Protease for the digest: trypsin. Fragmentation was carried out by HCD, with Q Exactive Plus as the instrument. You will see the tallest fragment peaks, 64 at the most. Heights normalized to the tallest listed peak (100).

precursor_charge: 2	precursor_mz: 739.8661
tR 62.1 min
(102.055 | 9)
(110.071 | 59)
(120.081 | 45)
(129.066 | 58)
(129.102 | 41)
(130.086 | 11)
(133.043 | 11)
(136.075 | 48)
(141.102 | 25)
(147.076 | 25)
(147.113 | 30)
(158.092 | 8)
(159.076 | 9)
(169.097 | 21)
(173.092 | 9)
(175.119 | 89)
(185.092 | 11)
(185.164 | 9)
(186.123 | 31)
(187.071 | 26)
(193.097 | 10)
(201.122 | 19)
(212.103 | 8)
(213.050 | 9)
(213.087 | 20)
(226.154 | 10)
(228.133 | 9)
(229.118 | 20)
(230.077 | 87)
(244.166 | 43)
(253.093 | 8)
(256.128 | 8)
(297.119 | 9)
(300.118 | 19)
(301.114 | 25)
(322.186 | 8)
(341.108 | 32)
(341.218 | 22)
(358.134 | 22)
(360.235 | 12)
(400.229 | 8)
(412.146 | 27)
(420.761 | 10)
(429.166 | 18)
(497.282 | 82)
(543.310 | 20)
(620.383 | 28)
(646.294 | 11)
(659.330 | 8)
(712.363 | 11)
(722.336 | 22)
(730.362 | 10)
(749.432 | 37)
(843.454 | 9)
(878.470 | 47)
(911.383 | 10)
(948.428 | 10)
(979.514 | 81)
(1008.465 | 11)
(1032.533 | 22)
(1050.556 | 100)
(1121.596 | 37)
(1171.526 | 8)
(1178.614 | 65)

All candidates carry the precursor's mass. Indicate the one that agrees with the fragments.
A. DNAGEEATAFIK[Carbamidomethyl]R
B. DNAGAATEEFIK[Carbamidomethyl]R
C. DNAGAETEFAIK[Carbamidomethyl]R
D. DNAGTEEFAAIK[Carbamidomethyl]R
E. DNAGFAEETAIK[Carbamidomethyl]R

B
A count of matched b and y ions gives 8 for A, 12 for B, 9 for C, 7 for D and 7 for E.

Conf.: 0.90
Marked peaks:
1050.56	y(8)
175.12	y(1)
230.08	b(2)
979.51	y(7)
1178.61	y(10)
129.07	internal-AG
878.47	y(6)
120.08	Imm-F
749.43	y(5)
1121.60	y(9)
341.11	b(4)-17
620.38	y(4)
412.15	b(5)-17
301.11	b(3)
358.13	b(4)
360.24	y(2)
173.09	internal-AT
213.05	b(2)-17
102.06	Imm-E
158.09	y(1)-17